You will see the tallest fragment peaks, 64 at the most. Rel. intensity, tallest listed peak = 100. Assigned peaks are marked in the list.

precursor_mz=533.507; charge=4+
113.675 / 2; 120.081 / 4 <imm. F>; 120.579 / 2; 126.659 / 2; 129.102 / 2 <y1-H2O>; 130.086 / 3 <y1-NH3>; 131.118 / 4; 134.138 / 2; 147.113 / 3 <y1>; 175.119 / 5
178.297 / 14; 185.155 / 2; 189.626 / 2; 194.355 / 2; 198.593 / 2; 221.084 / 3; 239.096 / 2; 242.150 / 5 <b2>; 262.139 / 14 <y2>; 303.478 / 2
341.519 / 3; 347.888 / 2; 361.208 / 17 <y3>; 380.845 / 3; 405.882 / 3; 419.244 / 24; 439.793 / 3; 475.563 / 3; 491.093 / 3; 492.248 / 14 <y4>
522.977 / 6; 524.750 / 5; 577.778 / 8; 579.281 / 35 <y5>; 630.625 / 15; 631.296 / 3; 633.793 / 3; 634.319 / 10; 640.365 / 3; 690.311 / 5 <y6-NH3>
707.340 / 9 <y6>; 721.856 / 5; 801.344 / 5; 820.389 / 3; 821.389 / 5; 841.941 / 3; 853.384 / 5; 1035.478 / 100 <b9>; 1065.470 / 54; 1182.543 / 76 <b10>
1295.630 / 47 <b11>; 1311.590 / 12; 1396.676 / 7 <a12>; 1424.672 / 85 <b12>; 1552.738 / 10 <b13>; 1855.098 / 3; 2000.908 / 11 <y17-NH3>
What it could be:
* LQALQSQVEFLEQSMVDK with a calcium ion in place of two protons (+37.947 Da) (unlocalised) | very likely, 90%
From protein: Unconventional myosin-XVIIIa (MYO18A, Q92614) | Position in protein: 1797-1814 | Organism: Homo sapiens

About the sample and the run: The sample material stems from Homo sapiens. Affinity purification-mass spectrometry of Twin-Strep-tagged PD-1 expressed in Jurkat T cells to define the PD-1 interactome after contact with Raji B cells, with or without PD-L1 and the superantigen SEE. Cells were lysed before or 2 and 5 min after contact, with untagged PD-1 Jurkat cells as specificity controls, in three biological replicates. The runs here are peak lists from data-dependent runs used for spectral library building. Enzyme: trypsin. Instrument: Orbitrap Fusion Lumos. Multiply charged fragments may be listed at their singly charged m/z, since the data were charge-deconvoluted.